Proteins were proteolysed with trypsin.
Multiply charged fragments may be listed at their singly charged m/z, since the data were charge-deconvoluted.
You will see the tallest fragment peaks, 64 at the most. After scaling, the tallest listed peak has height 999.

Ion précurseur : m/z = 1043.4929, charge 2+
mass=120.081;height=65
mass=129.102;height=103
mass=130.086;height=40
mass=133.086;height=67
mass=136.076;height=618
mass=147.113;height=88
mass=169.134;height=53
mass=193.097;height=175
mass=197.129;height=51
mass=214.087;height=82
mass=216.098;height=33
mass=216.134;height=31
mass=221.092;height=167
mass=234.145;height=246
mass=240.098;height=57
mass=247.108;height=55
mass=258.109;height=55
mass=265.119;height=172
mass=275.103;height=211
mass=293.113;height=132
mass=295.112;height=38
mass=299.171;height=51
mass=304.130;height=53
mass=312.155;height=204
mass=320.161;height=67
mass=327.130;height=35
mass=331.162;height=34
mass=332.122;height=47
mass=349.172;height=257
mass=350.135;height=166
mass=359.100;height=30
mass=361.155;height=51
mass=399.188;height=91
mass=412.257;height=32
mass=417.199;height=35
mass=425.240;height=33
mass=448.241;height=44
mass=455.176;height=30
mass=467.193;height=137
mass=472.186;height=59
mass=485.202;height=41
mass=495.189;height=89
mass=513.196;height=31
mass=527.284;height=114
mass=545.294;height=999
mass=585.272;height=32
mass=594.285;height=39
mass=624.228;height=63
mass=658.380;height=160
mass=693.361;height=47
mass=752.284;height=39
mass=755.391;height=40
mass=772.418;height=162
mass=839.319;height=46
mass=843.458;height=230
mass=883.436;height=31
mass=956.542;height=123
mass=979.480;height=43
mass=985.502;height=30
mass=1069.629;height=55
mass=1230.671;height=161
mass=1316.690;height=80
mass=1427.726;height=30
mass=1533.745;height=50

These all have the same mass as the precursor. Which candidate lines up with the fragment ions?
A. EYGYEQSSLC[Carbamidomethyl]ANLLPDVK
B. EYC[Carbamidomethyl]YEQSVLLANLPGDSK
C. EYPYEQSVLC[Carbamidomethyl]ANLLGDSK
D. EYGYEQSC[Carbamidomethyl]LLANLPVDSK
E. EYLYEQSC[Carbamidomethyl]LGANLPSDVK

EYGYEQSC[Carbamidomethyl]LLANLPVDSK (D).

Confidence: almost certain
Peak labels: y1-H2O at 129.102, y1-NH3 at 130.086, immonium Y at 136.076, y1 at 147.113, int. PV-CO at 169.134, int. YG-CO at 193.097, int. PV at 197.129, int. QS at 216.098, y2-H2O at 216.134, int. YG at 221.092, y2 at 234.145, int. EQ-H2O at 240.098, int. EQ at 258.109, a2 at 265.119, b2-H2O at 275.103, b2 at 293.113, int. LAN at 299.171, int. PVD at 312.155, y3-H2O at 331.162, b3-H2O at 332.122, y3 at 349.172, b3 at 350.135, int. SC[Carbamidomethyl]L at 361.155, int. PVDS at 399.188, int. LLAN at 412.257, int. LPVD at 425.240, y4 at 448.241, a4 at 485.202, b4-H2O at 495.189, b4 at 513.196, y5-H2O at 527.284, y5 at 545.294, b5-H2O at 624.228, y6 at 658.380, b6-H2O at 752.284, y7-NH3 at 755.391, y7 at 772.418, b7-H2O at 839.319, y8 at 843.458, y9 at 956.542, y10 at 1069.629, y12 at 1316.690, y13-NH3 at 1427.726